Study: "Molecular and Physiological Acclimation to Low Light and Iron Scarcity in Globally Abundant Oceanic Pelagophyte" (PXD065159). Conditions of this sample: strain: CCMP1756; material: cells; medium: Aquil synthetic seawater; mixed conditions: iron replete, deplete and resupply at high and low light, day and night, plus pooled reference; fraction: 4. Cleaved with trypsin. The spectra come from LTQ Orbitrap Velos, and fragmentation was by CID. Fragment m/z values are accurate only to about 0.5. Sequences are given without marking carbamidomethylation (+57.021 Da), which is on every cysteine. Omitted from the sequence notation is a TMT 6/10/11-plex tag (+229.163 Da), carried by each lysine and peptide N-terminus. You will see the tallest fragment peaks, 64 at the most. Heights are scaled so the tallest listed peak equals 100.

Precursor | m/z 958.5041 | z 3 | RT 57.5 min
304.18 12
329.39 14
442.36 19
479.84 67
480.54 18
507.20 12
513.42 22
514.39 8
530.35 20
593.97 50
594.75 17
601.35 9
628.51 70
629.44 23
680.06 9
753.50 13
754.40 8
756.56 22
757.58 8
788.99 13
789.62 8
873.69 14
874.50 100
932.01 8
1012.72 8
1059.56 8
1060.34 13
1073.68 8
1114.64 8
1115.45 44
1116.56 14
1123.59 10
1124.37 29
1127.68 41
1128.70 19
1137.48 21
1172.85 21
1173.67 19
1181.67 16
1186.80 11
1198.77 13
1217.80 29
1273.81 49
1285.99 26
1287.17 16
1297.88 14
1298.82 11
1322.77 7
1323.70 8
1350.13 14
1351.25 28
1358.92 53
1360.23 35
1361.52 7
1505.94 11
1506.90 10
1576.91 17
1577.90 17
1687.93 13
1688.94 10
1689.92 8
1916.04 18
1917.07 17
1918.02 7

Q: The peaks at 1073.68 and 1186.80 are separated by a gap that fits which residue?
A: The two peaks differ by 113.12; this matches leucine or isoleucine (L/I), residue mass 113.08.

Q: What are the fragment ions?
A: 304.18: y2; 329.39: b1; 442.36: b2; 479.84: y6^2; 513.42: b3; 514.39: b3+i; 530.35: y4; 593.97: y8^2; 601.35: y5; 628.51: b4; 629.44: b4+i; 680.06: y10^2; 753.50: y11^2; 756.56: b5; 757.58: b5+i; 788.99: y12^2; 1012.72: b8; 1059.56: y18^2; 1073.68: y7; 1114.64: y19-H2O^2; 1123.59: y19^2; 1127.68: b9; 1128.70: b9+i; 1137.48: b18^2; 1172.85: b19^2; 1186.80: y8; 1198.77: b10; 1285.99: b21^2; 1297.88: b11; 1298.82: b11+i; 1350.13: b22^2; 1358.92: y10; 1505.94: y11; 1506.90: y11+i; 1576.91: y12; 1577.90: y12+i; 1687.93: b15; 1688.94: b15+i; 1916.04: b17; 1917.07: b17+i

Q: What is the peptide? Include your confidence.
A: VLADQGQADAVAFGDIDKAPEER - very high, 99%

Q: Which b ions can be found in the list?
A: b1, b2, b3, b4, b5, b8, b9, b10, b11, b15, b17, b18, b19, b21 and b22.

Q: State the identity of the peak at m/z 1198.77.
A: It is b10 at m/z 1198.77: the first 10 residues (VLADQGQADA), charge 1+.

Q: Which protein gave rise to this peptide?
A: Elongation factor Tu (PECAL_1P18920, A0A8J2WR56), residues 53 to 75.

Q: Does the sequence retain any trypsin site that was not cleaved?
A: Missed cleavage count: 1; located after K18.